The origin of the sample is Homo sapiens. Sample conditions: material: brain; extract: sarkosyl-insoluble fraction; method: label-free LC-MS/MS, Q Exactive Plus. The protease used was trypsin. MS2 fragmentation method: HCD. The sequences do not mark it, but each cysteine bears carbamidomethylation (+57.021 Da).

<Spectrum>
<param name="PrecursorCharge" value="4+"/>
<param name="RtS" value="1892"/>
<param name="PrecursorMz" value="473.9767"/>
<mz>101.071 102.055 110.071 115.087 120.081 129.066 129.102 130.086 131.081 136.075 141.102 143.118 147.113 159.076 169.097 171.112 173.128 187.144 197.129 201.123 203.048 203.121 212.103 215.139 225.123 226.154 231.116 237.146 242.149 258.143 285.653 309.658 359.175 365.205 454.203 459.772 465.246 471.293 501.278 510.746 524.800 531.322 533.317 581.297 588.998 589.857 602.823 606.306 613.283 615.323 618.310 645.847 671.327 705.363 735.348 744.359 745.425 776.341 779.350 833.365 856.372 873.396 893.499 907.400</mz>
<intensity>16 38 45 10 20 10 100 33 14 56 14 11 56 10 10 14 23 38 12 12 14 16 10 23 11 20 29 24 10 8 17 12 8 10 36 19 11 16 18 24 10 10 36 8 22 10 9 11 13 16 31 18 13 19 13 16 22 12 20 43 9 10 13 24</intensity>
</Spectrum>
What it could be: {"SGRSLNEELGDEDSEKK": "99%"}
PTMs: none; Formula: C75H125N23O34; Theoretical neutral mass: 1891.8759 Da; Mass error: +0.9 ppm; Share of listed intensity explained: 35%; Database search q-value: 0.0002; Protein match: Regulator of G-protein signaling 12 (RGS12, O14924); Protein positions: 876-892; Organism: Homo sapiens
Ion assignments: imm. E at 102.055 | y1-H2O at 129.102 | y1-NH3 at 130.086 | y1 at 147.113 | y6-H2O++ at 359.175 | y8++ at 454.203 | b5 at 501.278 | y9++ at 510.746 | y5 at 606.306 | b6 at 615.323 | y6 at 735.348 | b7 at 744.359 | y7-NH3 at 833.365 | b8-NH3 at 856.372 | b8 at 873.396 | y8 at 907.400